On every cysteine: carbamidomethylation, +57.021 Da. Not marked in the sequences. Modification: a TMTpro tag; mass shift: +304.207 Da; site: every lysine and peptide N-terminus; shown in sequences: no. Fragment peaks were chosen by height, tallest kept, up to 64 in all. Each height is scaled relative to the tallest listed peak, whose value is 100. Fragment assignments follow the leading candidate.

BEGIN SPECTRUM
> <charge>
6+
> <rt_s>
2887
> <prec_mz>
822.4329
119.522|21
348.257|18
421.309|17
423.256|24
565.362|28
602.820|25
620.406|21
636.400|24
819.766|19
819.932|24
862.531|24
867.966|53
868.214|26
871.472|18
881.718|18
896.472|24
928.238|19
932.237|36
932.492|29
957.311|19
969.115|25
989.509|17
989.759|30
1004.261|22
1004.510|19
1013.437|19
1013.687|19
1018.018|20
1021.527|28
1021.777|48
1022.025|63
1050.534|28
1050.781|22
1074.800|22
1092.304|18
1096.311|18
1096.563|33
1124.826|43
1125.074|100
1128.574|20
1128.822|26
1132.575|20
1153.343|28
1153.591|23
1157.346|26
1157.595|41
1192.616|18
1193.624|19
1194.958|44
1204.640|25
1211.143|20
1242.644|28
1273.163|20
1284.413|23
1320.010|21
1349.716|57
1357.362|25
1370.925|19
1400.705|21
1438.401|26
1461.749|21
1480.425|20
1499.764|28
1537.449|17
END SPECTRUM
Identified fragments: y2 565.362, y3 636.400, y24(3+) 1242.644, z30(3+) 1480.425, b8 1204.640, c1 421.309, c3 620.406, c5 862.531, c9 1349.716, c15(2+) 1192.616
Possible identities:
- VAQLEAQCQEPCKDTVQIHDITGKDCQDIANK 90%
Modified residues: only the fixed ones | Formula: C184[13C]28H350N50[15N]8O68S3 | Explained intensity: 15% | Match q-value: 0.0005 | Source protein: Fibrinogen gamma chain (FGG, P02679) | Taxon: Homo sapiens | Neutral mass: 4928.554 Da | Stretches of unproven order: L4-E5, A6-C8, E10-T15, V16-I29, N31-K32

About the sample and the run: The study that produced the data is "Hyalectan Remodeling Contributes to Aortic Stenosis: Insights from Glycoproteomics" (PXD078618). Origin (species): Homo sapiens. Conditions of this sample: material: aortic valve leaflet; extract: guanidine HCl extract, glycopeptide enriched (HILIC-Z); multiplexed groups: control valve, noncalcified and calcified regions of diseased valve, pooled reference. The peptides result from digestion with trypsin. Recorded with EThcD fragmentation (instrument: Orbitrap Ascend).